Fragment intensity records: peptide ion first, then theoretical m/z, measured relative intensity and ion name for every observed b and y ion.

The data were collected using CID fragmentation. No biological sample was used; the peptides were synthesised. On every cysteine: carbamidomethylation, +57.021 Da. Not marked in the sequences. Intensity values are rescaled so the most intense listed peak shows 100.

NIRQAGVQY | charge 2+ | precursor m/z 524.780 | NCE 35
182.081 5 y1
228.134 6 b2
292.169 17 b5^2
310.140 22 y2
370.214 14 b7^2
384.235 6 b3
409.208 3 y3
411.217 2 y7^2
434.243 100 b8^2
466.230 5 y4
512.294 4 b4
537.267 2 y5
583.331 13 b5
640.353 9 b6
665.325 3 y6
739.421 52 b7
821.426 16 y7
867.480 11 b8

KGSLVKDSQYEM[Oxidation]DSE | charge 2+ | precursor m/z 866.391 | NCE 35
350.119 3 y3
386.240 3 b4
485.308 17 b5
497.155 7 y4
613.403 16 b6
618.317 6 b11^2
624.240 1 y10^2
626.197 5 y5
673.774 2 y11^2
691.835 15 b12^2
728.430 21 b7
730.316 1 y12^2
749.348 100 b13^2
789.261 12 y6
792.864 36 b14^2
802.343 10 y14^2
815.462 9 b8
917.319 3 y7
943.521 23 b9
1004.351 13 y8
1106.584 30 b10
1119.378 4 y9
1235.627 27 b11
1247.473 17 y10
1346.542 5 y11
1382.662 1 b12
1459.626 1 y12
1546.658 2 y13
1603.679 6 y14

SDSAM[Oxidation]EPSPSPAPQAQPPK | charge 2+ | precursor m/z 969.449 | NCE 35
341.218 44 y3
469.277 4 y4
508.171 4 b5
540.314 3 y5
559.304 2 y11^2
637.213 19 b6
651.346 5 y13^2
715.867 2 y14^2
734.266 2 b7
765.425 34 y7
789.385 10 y15^2
821.298 16 b8
824.904 5 y16^2
836.462 3 y8
868.420 14 y17^2
933.515 31 y9
1005.383 12 b10
1020.547 3 y10
1117.600 42 y11
1173.473 22 b12
1204.632 5 y12
1301.685 100 y13
1398.584 3 b14
1430.727 11 y14
1469.621 7 b15
1597.680 68 b16

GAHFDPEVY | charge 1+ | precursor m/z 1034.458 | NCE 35
413.193 5 b4
507.245 4 y4
528.220 43 b5
622.272 2 y5
625.273 1 b6
754.315 10 b7
769.340 1 y6
853.384 100 b8
906.399 16 y7

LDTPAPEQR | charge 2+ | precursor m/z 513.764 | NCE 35
175.119 1 y1
229.118 13 b2
300.659 1 y5^2
303.178 5 y2
330.166 46 b3
349.185 40 y6^2
399.709 100 y7^2
427.219 1 b4
457.222 2 y8^2
498.256 19 b5
529.273 42 y4
600.310 7 y5
697.363 93 y6
724.351 2 b7
798.410 14 y7
852.410 1 b8
913.437 1 y8